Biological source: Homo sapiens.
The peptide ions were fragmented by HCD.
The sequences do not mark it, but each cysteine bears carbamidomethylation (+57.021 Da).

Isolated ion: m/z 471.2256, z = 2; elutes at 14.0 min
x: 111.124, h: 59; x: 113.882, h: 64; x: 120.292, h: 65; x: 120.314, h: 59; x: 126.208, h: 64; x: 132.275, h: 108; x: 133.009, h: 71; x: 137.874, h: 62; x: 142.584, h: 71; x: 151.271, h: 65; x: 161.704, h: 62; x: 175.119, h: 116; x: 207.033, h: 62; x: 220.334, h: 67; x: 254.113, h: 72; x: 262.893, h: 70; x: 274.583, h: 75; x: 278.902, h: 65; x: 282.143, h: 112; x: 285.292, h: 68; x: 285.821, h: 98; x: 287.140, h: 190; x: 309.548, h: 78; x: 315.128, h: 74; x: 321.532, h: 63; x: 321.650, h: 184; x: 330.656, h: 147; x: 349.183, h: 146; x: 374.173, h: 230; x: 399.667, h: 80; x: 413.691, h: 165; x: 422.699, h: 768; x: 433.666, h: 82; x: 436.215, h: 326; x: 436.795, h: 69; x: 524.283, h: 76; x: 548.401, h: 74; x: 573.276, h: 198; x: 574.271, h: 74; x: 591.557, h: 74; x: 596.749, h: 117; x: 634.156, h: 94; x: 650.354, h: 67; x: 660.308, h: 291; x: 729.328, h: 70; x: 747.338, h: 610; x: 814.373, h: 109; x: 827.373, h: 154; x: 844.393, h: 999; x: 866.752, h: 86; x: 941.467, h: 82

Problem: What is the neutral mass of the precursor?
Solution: 940.437 Da = 2 × (m/z − 1.00728).

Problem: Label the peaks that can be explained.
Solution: 175.12 is y1 +R; 349.18 is y3 +SS; 436.22 is y4 +S; 573.28 is y5 +H; 287.14 is y5++; 660.31 is y6 +S; 330.66 is y6++; 747.34 is y7 +S; 374.17 is y7++; 844.39 is y8 +P; 422.70 is y8++; 282.14 is b3 +PPS; 321.65 is y6-H2O++; 729.33 is y7-H2O; 413.69 is y8-H2O++

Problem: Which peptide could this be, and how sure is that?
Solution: PPSSHSSSR (confidence 99%)

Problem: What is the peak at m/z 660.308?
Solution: m/z 660.308, ion y6, the last 6 residues (SHSSSR), charge 1+.

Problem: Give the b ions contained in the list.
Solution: b3.